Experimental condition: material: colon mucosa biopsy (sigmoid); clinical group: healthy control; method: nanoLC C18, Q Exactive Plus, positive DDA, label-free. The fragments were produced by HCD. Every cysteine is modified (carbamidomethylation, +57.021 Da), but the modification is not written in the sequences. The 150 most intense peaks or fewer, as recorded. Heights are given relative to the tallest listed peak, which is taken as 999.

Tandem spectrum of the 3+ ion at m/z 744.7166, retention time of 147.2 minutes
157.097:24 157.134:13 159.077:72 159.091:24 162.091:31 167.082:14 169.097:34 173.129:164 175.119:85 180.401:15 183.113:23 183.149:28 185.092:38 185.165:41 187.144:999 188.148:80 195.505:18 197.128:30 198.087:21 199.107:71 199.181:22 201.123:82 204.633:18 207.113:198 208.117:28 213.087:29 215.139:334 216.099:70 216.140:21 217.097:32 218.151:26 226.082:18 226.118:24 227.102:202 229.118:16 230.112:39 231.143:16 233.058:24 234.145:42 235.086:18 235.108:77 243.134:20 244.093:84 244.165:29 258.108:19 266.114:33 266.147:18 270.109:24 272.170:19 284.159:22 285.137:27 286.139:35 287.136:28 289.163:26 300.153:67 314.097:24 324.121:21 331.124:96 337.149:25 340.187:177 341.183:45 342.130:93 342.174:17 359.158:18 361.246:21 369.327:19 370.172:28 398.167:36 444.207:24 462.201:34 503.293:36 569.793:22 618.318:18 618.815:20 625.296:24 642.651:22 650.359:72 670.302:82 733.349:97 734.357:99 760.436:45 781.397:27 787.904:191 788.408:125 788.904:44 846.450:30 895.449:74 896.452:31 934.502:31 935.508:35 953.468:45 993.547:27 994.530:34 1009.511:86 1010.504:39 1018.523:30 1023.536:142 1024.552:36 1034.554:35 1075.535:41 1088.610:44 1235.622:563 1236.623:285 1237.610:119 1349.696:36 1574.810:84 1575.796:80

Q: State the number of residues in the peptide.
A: Peptide length = 19 residues.

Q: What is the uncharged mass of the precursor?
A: 2231.128 Da = 3 × (m/z − 1.00728).

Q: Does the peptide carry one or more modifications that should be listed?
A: No, none to report.

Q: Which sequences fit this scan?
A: TILSQDPELPDKNMFTINR
Match confidence: 99%

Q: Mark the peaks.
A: 173.129 (LS-CO internal), 175.119 (y1), 183.113 (LS-H2O internal), 185.092 (DP-CO internal), 187.144 (a2), 188.148 (a2 M+1), 197.128 (b2-H2O), 198.087 (SQ-H2O internal), 199.107 (PE-CO internal), 201.123 (LS internal), 213.087 (DP internal), 215.139 (b2), 216.099 (SQ internal), 216.140 (b2 M+1), 227.102 (PE internal), 243.134 (EL internal), 244.093 (QD internal), 289.163 (y2), 324.121 (DPE-H2O internal), 331.124 (SQD internal), 340.187 (PEL internal), 341.183 (PDK internal), 342.130 (DPE internal), 444.207 (LSQD internal), 503.293 (y4), 569.793 (y9²⁺), 618.318 (y10²⁺), 618.815 (y10²⁺ M+1), 650.359 (y5), 781.397 (y6), 787.904 (y13²⁺), 788.408 (y13²⁺ M+1), 788.904 (y13²⁺ M+2), 895.449 (y7), 896.452 (y7 M+1), 1009.511 (y17²⁺), 1023.536 (y8), 1235.622 (y10), 1236.623 (y10 M+1), 1574.810 (y13)

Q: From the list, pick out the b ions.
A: b2.

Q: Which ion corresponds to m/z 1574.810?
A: m/z 1574.810 is assigned as y13, that is, the last 13 residues (PELPDKNMFTINR), charge 1+.

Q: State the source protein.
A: Cadherin-1 (CDH1, P12830), residues 303 to 321.